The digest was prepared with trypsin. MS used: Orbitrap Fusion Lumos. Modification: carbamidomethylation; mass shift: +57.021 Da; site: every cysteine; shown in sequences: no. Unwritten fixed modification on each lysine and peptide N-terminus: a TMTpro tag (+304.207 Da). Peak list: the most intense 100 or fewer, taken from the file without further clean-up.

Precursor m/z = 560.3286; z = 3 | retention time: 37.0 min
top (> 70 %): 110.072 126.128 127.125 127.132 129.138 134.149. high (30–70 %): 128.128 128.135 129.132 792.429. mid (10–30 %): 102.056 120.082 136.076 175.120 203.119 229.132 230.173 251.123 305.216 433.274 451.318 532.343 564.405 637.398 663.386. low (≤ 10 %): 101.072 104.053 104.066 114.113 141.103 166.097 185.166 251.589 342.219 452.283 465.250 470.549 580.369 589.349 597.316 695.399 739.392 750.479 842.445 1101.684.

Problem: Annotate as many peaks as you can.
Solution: [(451.318, "y1 +K"), (637.398, "y2 +W"), (750.479, "y3 +I"), (433.274, "b1 +Q"), (532.343, "b2 +V"), (663.386, "b3 +M"), (792.429, "b4 +E"), (465.250, "b5^2 +H"), (101.072, "Imm-Q"), (102.056, "Imm-E"), (104.053, "Imm-M"), (110.072, "Imm-H"), (305.216, "whole tag"), (126.128, "reporter"), (127.125, "reporter"), (127.132, "reporter"), (128.128, "reporter"), (128.135, "reporter"), (129.132, "reporter"), (129.138, "reporter"), (134.149, "reporter")]

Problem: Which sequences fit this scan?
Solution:
#1 QVMEHIWK: 99%